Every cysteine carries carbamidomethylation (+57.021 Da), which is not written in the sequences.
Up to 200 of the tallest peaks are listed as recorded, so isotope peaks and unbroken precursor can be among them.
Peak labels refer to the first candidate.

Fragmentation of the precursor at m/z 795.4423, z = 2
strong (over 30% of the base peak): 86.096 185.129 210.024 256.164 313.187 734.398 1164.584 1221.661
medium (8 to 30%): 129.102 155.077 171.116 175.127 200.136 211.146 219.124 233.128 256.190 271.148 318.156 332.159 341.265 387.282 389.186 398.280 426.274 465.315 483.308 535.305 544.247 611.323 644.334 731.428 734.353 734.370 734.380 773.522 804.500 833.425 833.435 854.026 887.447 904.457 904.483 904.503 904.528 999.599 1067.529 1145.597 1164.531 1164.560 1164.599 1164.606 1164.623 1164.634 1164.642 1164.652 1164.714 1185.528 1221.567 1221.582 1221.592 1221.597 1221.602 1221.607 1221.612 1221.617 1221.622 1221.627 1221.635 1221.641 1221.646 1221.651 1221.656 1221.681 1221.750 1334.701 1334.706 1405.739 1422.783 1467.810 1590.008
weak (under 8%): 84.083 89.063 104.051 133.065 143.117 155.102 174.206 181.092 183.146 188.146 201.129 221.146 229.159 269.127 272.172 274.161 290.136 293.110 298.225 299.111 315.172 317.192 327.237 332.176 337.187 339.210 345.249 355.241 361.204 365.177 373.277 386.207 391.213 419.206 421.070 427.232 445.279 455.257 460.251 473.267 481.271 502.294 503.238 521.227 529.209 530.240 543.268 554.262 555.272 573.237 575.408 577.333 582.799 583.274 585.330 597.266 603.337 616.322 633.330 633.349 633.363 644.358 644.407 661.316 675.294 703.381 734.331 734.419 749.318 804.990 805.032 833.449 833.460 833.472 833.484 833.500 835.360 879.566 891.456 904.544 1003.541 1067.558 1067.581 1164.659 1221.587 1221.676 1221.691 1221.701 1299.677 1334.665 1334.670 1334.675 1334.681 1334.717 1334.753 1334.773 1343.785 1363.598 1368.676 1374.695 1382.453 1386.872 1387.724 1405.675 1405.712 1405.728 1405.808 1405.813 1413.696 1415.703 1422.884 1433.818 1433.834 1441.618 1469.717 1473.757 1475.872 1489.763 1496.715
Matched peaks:
| m/z | ion |
|---|---|
| 185.129 | b2 |
| 256.164 | b3 |
| 313.187 | internal AALG |
| 86.096 | imm L/I |
| 1221.627 | y11 |
| 1164.606 | y10 |
| 332.159 | internal PYA |
| 611.323 | y11²⁺ |
| 904.483 | y8 |
| 734.380 | y6 |
| 887.447 | y8-NH3 |
| 1405.739 | y13 |
| 1334.706 | y12 |
| 426.274 | b5 |
| 502.294 | y4 |
| 616.322 | y5-NH3 |
| 833.449 | y7 |
| 703.381 | y13²⁺ |
| 1067.558 | y9 |
| 633.330 | y5 |
| 582.799 | y10²⁺ |
| 104.051 | imm M |
| 1387.724 | y13-H2O |
What it could be:
1. IAALGPYAVTMDVLR, probability 0.99
Formula: C72H120N18O20S
Mass error: +3.4 ppm
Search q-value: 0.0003
Neutral mass: 1588.870 Da
Residues the ladder does not order: I1-A2, D12-R15

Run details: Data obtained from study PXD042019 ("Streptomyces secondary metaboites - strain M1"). The sample material stems from Streptomyces globisporus. Sample conditions: strain: M1 (rhizosphere isolate); material: mycelium (intracellular proteins); time: 3 days; extract: tryptic/Lys-C peptides of TCA-precipitated protein. Protein digestion was performed with trypsin. Acquisition was done on TripleTOF 5600.